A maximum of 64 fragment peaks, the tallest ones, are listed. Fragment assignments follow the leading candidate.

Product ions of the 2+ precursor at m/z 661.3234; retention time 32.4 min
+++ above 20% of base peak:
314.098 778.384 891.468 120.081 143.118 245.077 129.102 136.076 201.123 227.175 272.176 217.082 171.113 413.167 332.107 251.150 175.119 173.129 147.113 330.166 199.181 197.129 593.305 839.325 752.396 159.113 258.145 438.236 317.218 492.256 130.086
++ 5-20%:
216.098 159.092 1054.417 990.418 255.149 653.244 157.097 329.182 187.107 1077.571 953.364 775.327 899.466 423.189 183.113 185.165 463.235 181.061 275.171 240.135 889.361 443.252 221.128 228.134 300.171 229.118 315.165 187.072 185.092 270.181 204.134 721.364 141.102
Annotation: imm Y = 136.076, y1 = 175.119, a2 = 217.082, b2 = 245.077, VLG internal = 270.181, b3-H2O = 314.098, b3 = 332.107, b4-H2O = 413.167, y4 = 492.256, y5 = 593.305, y6 = 721.364, y7 = 778.384, y8 = 891.468, y10 = 1077.571
Best hit: DESVLGQTGPYR - 0.99
Formula: C56H88N16O21; Monoisotopic mass: 1320.6310 Da; Mass error: +0.9 ppm; Matched intensity: 36%; Backbone bonds with an ion: 8 of 11; Termini: one end was not made by the enzyme; Order not fixed by the main ion series: D1-E2, G9-Y11

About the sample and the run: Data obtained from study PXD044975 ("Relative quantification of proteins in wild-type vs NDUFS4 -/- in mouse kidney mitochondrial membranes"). Species of origin: Mus musculus. Sample conditions: material: kidney mitochondrial membranes; genotype: wild type; health: healthy; time: age 4-5 weeks. Proteolysis: trypsin. Acquisition: HCD on Q Exactive HF.